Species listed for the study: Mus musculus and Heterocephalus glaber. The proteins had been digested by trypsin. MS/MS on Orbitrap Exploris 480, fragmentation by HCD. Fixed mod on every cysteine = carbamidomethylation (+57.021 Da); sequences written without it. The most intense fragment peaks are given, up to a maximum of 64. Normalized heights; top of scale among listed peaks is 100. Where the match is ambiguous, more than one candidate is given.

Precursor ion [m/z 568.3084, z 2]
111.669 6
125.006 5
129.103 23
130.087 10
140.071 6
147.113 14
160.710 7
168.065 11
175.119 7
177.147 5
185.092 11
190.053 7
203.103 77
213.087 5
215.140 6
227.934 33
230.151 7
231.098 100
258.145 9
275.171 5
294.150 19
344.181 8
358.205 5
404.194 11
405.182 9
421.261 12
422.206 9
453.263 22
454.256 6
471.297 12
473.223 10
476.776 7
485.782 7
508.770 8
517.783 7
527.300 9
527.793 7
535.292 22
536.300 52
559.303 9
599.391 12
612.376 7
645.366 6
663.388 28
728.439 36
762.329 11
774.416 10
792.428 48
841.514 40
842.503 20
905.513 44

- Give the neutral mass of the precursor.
  In daltons, 1134.602, from (m/z − 1.00728) × 2.

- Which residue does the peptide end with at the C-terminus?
  Lysine (K)

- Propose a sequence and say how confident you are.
  TEIEKLQM[+15.9949]K
Confidence in the match: almost certain

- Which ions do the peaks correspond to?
  y1-H2O	129.10
y1-NH3	130.09
y1	147.11
a2	203.10
b2-H2O	213.09
y2-CH4SO	230.15
b2	231.10
EK internal	258.15
y2	294.15
b3	344.18
y3-H2O	404.19
y3-NH3	405.18
y7-CH4SO 2+	421.26
y3	422.21
y7 2+	453.26
y4-CH4SO	471.30
b4	473.22
y8-CH4SO 2+	485.78
y8-H2O 2+	508.77
y8 2+	517.78
y4	535.29
precursor-H2O 2+	559.30
y5-CH4SO	599.39
y5	663.39
y6-H2O	774.42
y6	792.43
y7-CH4SO	841.51
y7	905.51

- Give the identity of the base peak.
  At m/z 231.098: b2, corresponding to the first 2 residues (TE), charge 1+.

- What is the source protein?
  Proteasome subunit alpha type-3 (Psma3, O70435, Mus musculus), residues 175 to 183; the same sequence is also encoded elsewhere (other genes: 1).